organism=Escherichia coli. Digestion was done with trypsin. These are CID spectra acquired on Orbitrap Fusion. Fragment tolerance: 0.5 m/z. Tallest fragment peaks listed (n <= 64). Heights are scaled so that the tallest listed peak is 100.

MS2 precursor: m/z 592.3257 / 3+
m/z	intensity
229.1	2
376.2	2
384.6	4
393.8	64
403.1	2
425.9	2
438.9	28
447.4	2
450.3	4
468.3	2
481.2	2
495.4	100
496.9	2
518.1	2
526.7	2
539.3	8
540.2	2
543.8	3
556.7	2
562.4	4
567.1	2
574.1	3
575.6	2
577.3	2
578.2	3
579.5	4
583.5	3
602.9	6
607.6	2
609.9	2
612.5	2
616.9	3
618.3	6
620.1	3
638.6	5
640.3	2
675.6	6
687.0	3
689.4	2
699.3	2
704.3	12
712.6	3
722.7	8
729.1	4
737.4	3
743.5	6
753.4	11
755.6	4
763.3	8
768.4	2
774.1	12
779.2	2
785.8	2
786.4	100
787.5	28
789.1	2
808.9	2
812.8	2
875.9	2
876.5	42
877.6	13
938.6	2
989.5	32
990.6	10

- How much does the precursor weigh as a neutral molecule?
  Neutral mass = 3 × (m/z − 1.00728) = 1773.955 Da.

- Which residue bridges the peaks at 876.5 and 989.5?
  Peak-to-peak difference 113.0; matches leucine or isoleucine (L/I), residue mass 113.1.

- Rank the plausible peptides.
  (tmt)-AFEGELIPASQIDR [99%]

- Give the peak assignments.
  786.4 y7 | 495.4 b7^2 | 393.8 y7^2 | 876.5 b6 | 989.5 b7 | 787.5 y7 13C | 438.9 b6^2 | 877.6 b6 13C | 990.6 b7 13C | 763.3 b5 | 743.5 b12^2 | 618.3 y5 | 450.3 y8^2 | 687.0 b11^2 | 543.8 b8^2 | 403.1 y3 | 689.4 y6 | 577.3 b3

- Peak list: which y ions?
  y3, y5, y6, y7 and y8.

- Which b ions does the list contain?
  b3, b5, b6, b7, b8, b11 and b12.

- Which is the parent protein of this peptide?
  Large ribosomal subunit protein uL10 (rplJ, P0A7J5), residues 112 to 125.